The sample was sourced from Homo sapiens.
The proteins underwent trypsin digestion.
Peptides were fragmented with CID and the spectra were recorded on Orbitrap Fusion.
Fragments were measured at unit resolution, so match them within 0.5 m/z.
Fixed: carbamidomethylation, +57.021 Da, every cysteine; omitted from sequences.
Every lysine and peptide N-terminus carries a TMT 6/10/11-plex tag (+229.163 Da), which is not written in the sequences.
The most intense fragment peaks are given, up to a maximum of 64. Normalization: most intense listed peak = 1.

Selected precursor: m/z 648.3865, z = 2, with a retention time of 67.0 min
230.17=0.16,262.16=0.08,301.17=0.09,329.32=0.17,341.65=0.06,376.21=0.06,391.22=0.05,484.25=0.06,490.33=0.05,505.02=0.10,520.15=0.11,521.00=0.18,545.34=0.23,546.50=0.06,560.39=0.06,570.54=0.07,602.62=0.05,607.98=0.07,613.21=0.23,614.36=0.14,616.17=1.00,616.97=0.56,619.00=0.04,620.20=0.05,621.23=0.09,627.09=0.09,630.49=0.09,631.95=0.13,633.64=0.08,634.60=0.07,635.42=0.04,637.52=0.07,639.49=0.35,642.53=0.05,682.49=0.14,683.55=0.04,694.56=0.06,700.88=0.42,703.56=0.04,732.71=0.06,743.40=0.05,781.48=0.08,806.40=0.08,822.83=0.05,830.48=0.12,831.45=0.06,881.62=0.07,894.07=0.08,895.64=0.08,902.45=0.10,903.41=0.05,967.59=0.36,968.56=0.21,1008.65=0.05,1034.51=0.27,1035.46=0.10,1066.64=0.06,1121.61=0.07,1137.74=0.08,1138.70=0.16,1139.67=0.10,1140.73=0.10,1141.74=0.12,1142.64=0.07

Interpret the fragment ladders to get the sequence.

The precursor at m/z 648.3865 with charge 2+ has a neutral mass of 1294.758 Da.

From a start of water plus a proton (19.018), the y ions read from the C-terminal end:
y ion 743.40: +724.38 = a gap, not read here
y ion 830.48: +87.08 = S
y ion 967.59: +137.11 = H
Last y ion to whole peptide (MH+): 328.18 = V with the terminal +229.16

From the N-terminus, the b series, with one proton (1.007) as its origin:
b1 329.32: +328.31 = V with the terminal +229.16
b ion 682.49: +353.17 = a gap, not read here
b ion 781.48: +98.99 = V
b ion 1008.65: +227.17 = possibly A + R, or L/I + N, or Q + V (order not shown)
b ion 1121.61: +112.96 = L/I
Whole peptide (MH+, less water) minus the last b ion: 156.15 = R

From b 682.49, y 743.40 and the neutral mass: 129.12 = E

Reading, N- to C-terminus: VHSEV<gap 227.17>LR (unresolved stretches are given as masses). L = Leu or Ile.

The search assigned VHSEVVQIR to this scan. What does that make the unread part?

VQ weighs 227.127, for the gap of 227.17.
The whole peptide comes to 1294.756 Da, against 1294.758 measured.

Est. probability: 0.99
Ions assigned:
m/z 967.59: y8
m/z 639.49: parent-H2O^2+
m/z 968.56: y8 13C
m/z 329.32: b1
m/z 682.49: b4
m/z 830.48: y7
m/z 505.02: b7^2+
m/z 301.17: a1
m/z 781.48: b5
m/z 1121.61: b8
m/z 831.45: y7 13C
m/z 484.25: y8^2+
m/z 1008.65: b7
m/z 743.40: y6
m/z 683.55: b4 13C